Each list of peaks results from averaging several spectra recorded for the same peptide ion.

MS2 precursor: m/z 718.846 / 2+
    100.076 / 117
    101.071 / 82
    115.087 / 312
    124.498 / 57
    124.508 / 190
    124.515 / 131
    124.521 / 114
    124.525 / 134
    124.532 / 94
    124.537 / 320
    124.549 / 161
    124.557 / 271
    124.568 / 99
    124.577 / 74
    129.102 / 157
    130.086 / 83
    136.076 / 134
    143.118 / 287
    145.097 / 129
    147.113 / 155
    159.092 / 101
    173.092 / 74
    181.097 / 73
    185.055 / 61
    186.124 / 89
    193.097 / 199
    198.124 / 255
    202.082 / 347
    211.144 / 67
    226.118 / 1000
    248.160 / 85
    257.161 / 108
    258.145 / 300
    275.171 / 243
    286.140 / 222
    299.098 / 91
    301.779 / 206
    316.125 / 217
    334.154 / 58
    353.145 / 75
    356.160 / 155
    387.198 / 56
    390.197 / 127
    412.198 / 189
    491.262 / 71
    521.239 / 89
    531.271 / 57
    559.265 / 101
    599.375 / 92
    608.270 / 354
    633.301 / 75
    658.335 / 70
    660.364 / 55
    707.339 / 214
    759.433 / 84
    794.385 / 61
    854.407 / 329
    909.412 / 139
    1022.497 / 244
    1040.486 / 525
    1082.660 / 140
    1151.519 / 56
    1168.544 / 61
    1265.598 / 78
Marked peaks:
y1-18 129.10
y1-17 130.09
y1 147.11
imm(W) 159.09
b2-17 185.06
b2 202.08
y2 248.16
b3-17 299.10
b3 316.13
y4 491.26
y7 794.39
y8 909.41
y9 1022.50
Peptide matches: {"SNNVLDATMGWTK": "near certain"}
Mods: none
Chemical formula: C61H97N17O21S
Intensity explained: 17%
Bonds covered: 8 of 12
From protein: Oligopeptidase A (prlC, P27298)
Location: 167-179
Residues the ladder does not order: S1-N2, A7-M9, G10-W11

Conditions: organism=Escherichia coli. Fragmentation was done with HCD.